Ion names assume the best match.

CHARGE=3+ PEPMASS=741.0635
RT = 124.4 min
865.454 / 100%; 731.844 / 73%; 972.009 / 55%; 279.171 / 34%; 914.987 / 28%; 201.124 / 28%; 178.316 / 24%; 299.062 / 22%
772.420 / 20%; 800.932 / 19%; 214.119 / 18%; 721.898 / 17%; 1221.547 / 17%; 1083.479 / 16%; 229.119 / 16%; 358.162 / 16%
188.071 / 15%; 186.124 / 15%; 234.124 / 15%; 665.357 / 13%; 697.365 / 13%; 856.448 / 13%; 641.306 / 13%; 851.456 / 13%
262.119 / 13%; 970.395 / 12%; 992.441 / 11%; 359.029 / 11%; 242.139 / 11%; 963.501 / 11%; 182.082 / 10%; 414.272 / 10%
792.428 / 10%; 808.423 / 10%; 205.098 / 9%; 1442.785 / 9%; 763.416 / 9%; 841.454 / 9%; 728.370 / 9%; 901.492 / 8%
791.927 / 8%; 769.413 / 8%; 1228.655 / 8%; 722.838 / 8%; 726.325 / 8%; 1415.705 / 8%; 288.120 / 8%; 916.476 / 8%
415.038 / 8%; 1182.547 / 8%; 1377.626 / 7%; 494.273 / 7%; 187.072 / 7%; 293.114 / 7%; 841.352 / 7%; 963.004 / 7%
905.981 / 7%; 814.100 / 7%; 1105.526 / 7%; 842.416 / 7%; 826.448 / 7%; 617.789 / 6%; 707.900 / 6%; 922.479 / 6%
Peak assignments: y2 +FL at 279.171 | b4 at 414.272 | b11 at 1228.655 | b12^2 +T at 665.357 | b13 +L at 1442.785 | b13^2 at 721.898 | b14^2 +T at 772.420 | b15^2 +G at 800.932 | b16^2 +E at 865.454 | b17^2 +V at 914.987 | b18^2 +N at 972.009 | b14-H2O^2 at 763.416 | b15-H2O^2 at 791.927 | b16-H2O^2 at 856.448 | b17-H2O^2 at 905.981 | b18-H2O^2 at 963.004 | b18-NH3^2 at 963.501 | int. TGE at 288.120 | int. DLE at 358.162 | b15-H2O^2 M+1 at 792.428
Candidate sequences:
1. VSKVDLESRVDTLTGEVNFL: very likely
Molecular formula: C97H161N25O34; Error: +2.2 ppm; Explained intensity: 42%; Cleavages seen: 9 of 19; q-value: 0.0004; Protein match: Keratin, type II cytoskeletal 1b (KRT77, Q7Z794); Position in protein: 280-299; Protein's organism: Homo sapiens; Observed mass: 2220.169 Da

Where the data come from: Sample source (organism): Homo sapiens. Conditions of this sample: method: Orbitrap Fusion Lumos, chymotrypsin digest, EThcD. Proteins were subjected to digestion with chymotrypsin. Fragment ions were generated by HCD.